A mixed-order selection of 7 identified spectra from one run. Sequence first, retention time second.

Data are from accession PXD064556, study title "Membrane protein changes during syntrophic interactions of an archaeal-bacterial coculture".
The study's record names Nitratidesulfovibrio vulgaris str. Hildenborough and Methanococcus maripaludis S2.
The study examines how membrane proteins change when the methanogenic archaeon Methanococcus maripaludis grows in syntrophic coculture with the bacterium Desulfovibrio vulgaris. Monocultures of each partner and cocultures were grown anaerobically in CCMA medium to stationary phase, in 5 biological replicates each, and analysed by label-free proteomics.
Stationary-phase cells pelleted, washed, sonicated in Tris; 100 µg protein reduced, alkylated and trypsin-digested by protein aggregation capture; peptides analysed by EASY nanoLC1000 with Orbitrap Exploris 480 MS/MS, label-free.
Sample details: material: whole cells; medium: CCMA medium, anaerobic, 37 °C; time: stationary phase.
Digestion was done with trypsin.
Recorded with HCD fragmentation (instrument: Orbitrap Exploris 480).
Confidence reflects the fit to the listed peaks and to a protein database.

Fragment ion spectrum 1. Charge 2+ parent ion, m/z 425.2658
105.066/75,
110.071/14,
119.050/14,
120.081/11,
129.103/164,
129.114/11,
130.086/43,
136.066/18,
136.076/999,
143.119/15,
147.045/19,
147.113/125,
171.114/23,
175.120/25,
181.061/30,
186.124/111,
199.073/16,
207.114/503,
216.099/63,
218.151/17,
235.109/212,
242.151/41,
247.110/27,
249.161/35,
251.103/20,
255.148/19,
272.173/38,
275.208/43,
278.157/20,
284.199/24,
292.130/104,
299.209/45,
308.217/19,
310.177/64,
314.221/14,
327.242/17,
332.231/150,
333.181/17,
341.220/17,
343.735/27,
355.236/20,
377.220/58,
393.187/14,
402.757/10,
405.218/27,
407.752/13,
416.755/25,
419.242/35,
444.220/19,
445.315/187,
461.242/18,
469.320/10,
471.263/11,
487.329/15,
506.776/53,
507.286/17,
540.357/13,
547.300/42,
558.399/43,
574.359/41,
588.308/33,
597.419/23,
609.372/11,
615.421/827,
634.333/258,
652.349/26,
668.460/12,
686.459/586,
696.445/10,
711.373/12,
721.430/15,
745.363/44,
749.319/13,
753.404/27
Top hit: YAGLIGKK
Conf.: 99%
Ion assignments: 129.103: y1-H2O; 130.086: y1-NH3; 136.076: Y immonium; 143.119: internal-GL-CO; 147.113: y1; 171.114: internal-GL; 186.124: internal-GK; 207.114: a2; 235.109: b2; 242.151: internal-AGL; 275.208: y2; 284.199: internal-GLI; 292.130: b3; 299.209: internal-IGK; 308.217: y6²⁺; 314.221: y3-H2O; 332.231: y3; 341.220: internal-GLIG; 343.735: y7²⁺; 355.236: internal-AGLI; 377.220: a4; 405.218: b4; 416.755: p-NH3²⁺; 445.315: y4; 558.399: y5; 615.421: y6; 686.459: y7
Recorded at 11.2 min

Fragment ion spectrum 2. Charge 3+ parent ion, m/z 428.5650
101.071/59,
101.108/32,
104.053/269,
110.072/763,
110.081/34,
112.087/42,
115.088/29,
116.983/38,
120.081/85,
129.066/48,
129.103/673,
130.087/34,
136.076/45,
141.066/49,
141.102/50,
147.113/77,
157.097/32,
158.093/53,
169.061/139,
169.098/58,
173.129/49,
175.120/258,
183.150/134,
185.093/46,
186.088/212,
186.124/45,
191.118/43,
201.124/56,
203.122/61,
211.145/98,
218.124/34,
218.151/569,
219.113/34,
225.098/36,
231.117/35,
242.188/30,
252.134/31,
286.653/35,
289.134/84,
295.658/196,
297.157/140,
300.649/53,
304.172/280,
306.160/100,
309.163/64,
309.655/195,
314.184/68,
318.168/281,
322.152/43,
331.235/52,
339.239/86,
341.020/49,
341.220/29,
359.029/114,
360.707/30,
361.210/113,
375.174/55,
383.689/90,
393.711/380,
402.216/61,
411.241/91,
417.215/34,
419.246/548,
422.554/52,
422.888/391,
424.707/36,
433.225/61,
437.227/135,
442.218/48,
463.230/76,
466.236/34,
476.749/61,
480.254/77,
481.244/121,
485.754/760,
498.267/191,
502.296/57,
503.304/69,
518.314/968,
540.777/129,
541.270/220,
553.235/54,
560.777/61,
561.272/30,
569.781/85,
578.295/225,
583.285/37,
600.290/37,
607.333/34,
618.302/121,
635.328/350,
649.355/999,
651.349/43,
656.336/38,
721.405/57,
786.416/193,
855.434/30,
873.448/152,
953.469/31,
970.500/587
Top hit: KGQPSHMVLMR
Conf.: 99%
Ion assignments: 101.071: Q immonium; 101.108: a1; 104.053: M immonium; 110.072: H immonium; 112.087: R-NH3 immonium; 157.097: internal-PS-CO; 158.093: y1-NH3; 169.098: b2-NH3; 175.120: y1; 185.093: internal-PS; 186.088: internal-GQ; 186.124: b2; 203.122: internal-MV-CO; 225.098: internal-SH; 231.117: internal-MV; 289.134: y2-NH3; 297.157: b3-NH3; 306.160: y2; 309.163: b6-H2O²⁺; 309.655: b6-NH3²⁺; 314.184: b3; 318.168: b6²⁺; 322.152: internal-PSH; 375.174: b7-NH3²⁺; 383.689: b7²⁺; 393.711: y6²⁺; 402.216: y3-NH3; 411.241: b4; 419.246: y3; 422.888: p-NH3³⁺; 424.707: b8-NH3²⁺; 433.225: b8²⁺; 437.227: y7²⁺; 476.749: y8-H2O²⁺; 480.254: b5-H2O; 481.244: b5-NH3; 485.754: y8²⁺; 498.267: b5; 518.314: y4; 540.777: y9-H2O²⁺; 541.270: y9-NH3²⁺; 569.781: y10-NH3²⁺; 578.295: y10²⁺; 607.333: a6; 618.302: b6-NH3; 635.328: b6; 649.355: y5; 786.416: y6; 855.434: y7-H2O; 873.448: y7; 953.469: y8-NH3; 970.500: y8
Recorded at 11.5 min

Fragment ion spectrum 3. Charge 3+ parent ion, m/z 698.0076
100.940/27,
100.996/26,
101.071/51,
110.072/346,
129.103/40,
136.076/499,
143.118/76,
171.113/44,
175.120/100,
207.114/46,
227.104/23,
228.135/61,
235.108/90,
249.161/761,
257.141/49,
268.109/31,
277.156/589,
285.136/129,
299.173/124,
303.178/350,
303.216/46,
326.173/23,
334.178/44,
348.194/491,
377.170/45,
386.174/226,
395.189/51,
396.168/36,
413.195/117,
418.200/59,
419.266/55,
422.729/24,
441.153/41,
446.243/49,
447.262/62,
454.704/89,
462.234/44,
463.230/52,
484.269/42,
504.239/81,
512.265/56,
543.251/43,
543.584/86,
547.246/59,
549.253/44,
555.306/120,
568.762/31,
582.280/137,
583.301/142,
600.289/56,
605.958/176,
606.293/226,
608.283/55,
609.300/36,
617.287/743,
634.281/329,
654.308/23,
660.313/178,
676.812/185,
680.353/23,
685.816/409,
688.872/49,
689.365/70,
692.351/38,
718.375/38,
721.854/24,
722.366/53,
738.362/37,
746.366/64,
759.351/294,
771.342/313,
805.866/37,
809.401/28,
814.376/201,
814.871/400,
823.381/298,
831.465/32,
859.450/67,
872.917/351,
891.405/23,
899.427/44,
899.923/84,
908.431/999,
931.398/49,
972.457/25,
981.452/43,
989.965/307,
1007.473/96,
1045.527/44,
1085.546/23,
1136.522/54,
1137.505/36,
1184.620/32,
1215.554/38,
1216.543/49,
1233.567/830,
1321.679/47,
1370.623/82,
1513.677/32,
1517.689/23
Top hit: IYAVQFHPEVHHSEDGAR
Conf.: 99%
Ion assignments: 101.071: Q immonium; 110.072: H immonium; 136.076: Y immonium; 143.118: internal-AV-CO; 171.113: internal-AV; 175.120: y1; 207.114: internal-YA-CO; 227.104: internal-PE; 228.135: internal-VQ; 235.108: internal-YA; 249.161: a2; 257.141: internal-FH-CO; 277.156: b2; 285.136: internal-FH; 299.173: internal-AVQ; 303.178: y3; 326.173: internal-PEV; 334.178: internal-YAV; 348.194: b3; 377.170: y7-H2O²⁺; 386.174: y7²⁺; 413.195: internal-QFH; 419.266: a4; 446.243: internal-AVQF; 447.262: b4; 454.704: y8²⁺; 462.234: internal-YAVQ; 463.230: internal-HPEV; 504.239: y9²⁺; 512.265: internal-VQFH; 547.246: y5; 568.762: y10²⁺; 582.280: y15³⁺; 600.289: internal-PEVHH; 605.958: y16³⁺; 606.293: y16³⁺ isotope; 608.283: y11-H2O²⁺; 617.287: y11²⁺; 634.281: y6; 660.313: y17³⁺; 676.812: y12-H2O²⁺; 685.816: y12²⁺; 759.351: y13²⁺; 771.342: y7; 814.376: y14-H2O²⁺; 814.871: y14-NH3²⁺; 823.381: y14²⁺; 859.450: b7; 872.917: y15²⁺; 899.427: y16-H2O²⁺; 899.923: y16-NH3²⁺; 908.431: y16²⁺; 981.452: y17-NH3²⁺; 989.965: y17²⁺; 1007.473: y9; 1085.546: b9; 1136.522: y10; 1184.620: b10; 1215.554: y11-H2O; 1216.543: y11-NH3; 1233.567: y11; 1321.679: b11; 1370.623: y12; 1517.689: y13
Recorded at 16.4 min

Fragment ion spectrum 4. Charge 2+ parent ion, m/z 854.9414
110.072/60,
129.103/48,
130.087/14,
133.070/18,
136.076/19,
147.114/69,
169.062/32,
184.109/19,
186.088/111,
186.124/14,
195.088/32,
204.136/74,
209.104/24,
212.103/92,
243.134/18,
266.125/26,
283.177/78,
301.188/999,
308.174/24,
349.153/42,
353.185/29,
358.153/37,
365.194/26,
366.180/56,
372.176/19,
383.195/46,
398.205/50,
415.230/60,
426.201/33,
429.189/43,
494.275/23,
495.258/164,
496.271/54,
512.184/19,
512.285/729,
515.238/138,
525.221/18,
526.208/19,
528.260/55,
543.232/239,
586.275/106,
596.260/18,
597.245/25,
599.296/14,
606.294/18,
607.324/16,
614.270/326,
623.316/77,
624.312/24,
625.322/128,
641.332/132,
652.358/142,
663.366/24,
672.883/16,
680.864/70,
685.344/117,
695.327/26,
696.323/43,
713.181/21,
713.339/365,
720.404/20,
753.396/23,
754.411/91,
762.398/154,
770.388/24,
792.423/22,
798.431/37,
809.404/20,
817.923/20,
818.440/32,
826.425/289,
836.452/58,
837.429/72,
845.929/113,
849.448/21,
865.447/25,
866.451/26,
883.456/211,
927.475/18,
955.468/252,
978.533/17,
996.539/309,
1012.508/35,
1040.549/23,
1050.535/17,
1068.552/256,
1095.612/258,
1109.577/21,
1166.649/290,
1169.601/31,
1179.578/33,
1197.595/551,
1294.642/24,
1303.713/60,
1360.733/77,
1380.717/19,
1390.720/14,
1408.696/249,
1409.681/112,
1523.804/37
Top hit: GQYGHAVIEIEPNPGK
Conf.: 99%
Ion assignments: 110.072: H immonium; 129.103: y1-H2O; 130.087: y1-NH3; 136.076: Y immonium; 147.114: y1; 169.062: b2-NH3; 184.109: internal-PN-CO; 186.088: b2; 186.124: y2-H2O; 195.088: internal-GH; 204.136: y2; 209.104: internal-HA; 212.103: internal-PN; 243.134: internal-IE; 266.125: internal-GHA; 283.177: y3-H2O; 301.188: y3; 308.174: internal-HAV; 349.153: b3; 358.153: internal-YGH; 365.194: internal-GHAV; 366.180: internal-PNPG; 372.176: internal-EIE; 398.205: y4-NH3; 415.230: y4; 429.189: internal-YGHA; 495.258: y5-NH3; 512.285: y5; 515.238: a5; 525.221: b5-H2O; 526.208: b5-NH3; 543.232: b5; 586.275: a6; 596.260: b6-H2O; 597.245: b6-NH3; 599.296: b11²⁺; 614.270: b6; 623.316: y6-H2O; 641.332: y6; 652.358: y12²⁺; 680.864: y13²⁺; 685.344: a7; 695.327: b7-H2O; 713.339: b7; 753.396: y14-H2O²⁺; 754.411: y7; 762.398: y14²⁺; 798.431: a8; 809.404: b8-NH3; 817.923: y15-NH3²⁺; 826.425: b8; 845.929: p-H2O²⁺; 865.447: y8-H2O; 866.451: y8-H2O isotope; 883.456: y8; 927.475: a9; 955.468: b9; 978.533: y9-H2O; 996.539: y9; 1050.535: b10-H2O; 1068.552: b10; 1095.612: y10; 1166.649: y11; 1169.601: a11; 1179.578: b11-H2O; 1197.595: b11; 1294.642: b12; 1303.713: y12; 1360.733: y13; 1408.696: b13; 1523.804: y14
Recorded at 20.5 min

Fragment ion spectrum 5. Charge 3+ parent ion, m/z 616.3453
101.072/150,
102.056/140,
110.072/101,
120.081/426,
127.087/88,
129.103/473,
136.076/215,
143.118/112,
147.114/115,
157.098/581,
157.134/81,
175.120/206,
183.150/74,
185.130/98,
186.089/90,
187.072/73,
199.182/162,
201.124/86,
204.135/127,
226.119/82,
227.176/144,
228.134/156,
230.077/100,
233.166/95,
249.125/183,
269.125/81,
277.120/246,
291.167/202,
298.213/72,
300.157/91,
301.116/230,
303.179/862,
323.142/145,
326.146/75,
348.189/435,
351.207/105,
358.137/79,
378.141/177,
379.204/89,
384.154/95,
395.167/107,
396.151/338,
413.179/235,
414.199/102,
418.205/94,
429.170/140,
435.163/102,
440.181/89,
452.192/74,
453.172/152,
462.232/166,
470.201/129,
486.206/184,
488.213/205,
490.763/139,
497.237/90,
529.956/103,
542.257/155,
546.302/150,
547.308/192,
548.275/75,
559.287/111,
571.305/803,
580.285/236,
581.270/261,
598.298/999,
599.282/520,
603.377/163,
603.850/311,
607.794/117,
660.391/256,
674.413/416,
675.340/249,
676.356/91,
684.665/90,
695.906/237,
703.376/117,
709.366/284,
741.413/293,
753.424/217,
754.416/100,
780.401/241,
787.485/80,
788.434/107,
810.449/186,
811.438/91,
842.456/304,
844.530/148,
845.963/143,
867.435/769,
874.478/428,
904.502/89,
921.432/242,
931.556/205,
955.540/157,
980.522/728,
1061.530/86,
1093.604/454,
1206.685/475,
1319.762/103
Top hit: VGANDAILLLSAYKDQR
Conf.: 99%
Ion assignments: 101.072: Q immonium; 129.103: a2; 136.076: Y immonium; 157.098: b2; 175.120: y1; 228.134: b3; 298.213: internal-AIL; 300.157: internal-DAI; 301.116: internal-AND; 303.179: y2; 358.137: internal-GAND; 414.199: internal-NDAI; 418.205: y3; 440.181: b5-NH3; 490.763: y8²⁺; 546.302: y4; 547.308: y9²⁺; 603.850: y10²⁺; 660.391: y11²⁺; 695.906: y12²⁺; 709.366: y5; 753.424: y13²⁺; 754.416: b8; 780.401: y6; 810.449: y14²⁺; 845.963: y15²⁺; 867.435: y7; 874.478: y16²⁺; 980.522: y8; 1093.604: y9; 1206.685: y10; 1319.762: y11
Recorded at 34.8 min

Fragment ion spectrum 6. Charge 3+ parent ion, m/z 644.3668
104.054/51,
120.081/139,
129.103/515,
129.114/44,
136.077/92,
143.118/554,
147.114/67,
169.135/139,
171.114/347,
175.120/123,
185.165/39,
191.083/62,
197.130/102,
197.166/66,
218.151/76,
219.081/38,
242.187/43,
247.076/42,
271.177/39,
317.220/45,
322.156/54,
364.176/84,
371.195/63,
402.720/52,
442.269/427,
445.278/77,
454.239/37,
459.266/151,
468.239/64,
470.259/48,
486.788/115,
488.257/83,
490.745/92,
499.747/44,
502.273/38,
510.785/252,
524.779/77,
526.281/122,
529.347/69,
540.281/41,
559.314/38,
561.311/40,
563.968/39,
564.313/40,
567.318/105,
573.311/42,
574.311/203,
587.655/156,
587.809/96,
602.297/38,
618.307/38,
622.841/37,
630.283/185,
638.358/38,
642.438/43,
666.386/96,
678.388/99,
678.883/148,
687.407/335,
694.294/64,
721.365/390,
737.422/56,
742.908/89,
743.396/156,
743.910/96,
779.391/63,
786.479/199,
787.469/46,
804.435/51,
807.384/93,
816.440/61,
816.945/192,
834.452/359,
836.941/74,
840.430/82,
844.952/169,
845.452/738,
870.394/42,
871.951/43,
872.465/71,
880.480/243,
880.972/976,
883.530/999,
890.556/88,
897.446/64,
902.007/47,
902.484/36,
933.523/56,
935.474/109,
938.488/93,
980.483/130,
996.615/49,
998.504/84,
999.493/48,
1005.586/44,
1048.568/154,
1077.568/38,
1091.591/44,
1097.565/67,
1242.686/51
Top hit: KISTMKDMLPVLEQVAK
Conf.: 99%
Ion assignments: 104.054: M immonium; 129.103: y1-H2O; 147.114: y1; 218.151: y2; 242.187: b2; 317.220: y3; 371.195: internal-LEQ; 402.720: b7²⁺; 442.269: y8²⁺; 445.278: y4; 468.239: b8²⁺; 488.257: internal-KDML; 524.779: b9²⁺; 561.311: b5; 563.968: y15³⁺; 564.313: b10-H2O²⁺; 567.318: internal-PVLEQ; 573.311: b10²⁺; 622.841: b11²⁺; 638.358: p-H2O³⁺; 666.386: internal-PVLEQV; 687.407: y6; 742.908: y13-NH3²⁺; 743.910: b13²⁺; 786.479: y7; 804.435: b7; 836.941: y15-NH3²⁺; 845.452: y15²⁺; 883.530: y8; 902.007: y16²⁺; 935.474: b8; 996.615: y9; 1048.568: b9; 1242.686: y11
Probably co-isolated: GRDETAPLGTVIFDNAVR/3 at m/z 644.34, with 175.120: y1; 459.266: y4; 630.283: b6; 721.365: y6; 834.452: y7; 840.430: b8; 897.446: b9; 933.523: y8; 1091.591: y10; 1097.565: b11
Recorded at 32.2 min

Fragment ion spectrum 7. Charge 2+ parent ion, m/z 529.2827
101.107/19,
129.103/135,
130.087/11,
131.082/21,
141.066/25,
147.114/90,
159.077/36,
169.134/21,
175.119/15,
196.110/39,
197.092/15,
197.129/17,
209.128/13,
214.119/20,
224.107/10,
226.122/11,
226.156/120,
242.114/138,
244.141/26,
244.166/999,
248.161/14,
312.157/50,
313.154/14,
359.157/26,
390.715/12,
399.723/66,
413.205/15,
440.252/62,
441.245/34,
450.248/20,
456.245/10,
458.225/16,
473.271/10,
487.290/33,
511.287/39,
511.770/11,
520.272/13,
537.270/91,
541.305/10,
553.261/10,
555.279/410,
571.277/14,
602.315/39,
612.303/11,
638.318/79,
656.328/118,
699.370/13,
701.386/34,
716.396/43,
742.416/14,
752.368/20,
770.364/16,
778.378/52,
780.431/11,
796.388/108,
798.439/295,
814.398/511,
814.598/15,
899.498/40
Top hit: GTTPVDKDPK
Conf.: 99%
Ion assignments: 101.107: K immonium; 129.103: y1-H2O; 130.087: y1-NH3; 131.082: a2; 141.066: b2-H2O; 147.114: y1; 159.077: b2; 169.134: internal-PV-CO; 197.129: internal-PV; 226.156: y2-H2O; 242.114: b3-H2O; 244.166: y2; 312.157: internal-PVD; 359.157: internal-DKD; 390.715: y7-H2O²⁺; 399.723: y7²⁺; 413.205: internal-TPVD; 440.252: internal-PVDK; 441.245: y8-H2O²⁺; 450.248: y8²⁺; 456.245: b5; 458.225: internal-VDKD; 487.290: y4; 520.272: p-H2O²⁺; 553.261: b6-H2O; 555.279: internal-PVDKD; 571.277: b6; 602.315: y5; 699.370: b7; 701.386: y6; 780.431: y7-H2O; 796.388: b8-H2O; 798.439: y7; 814.398: b8
Recorded at 7.1 min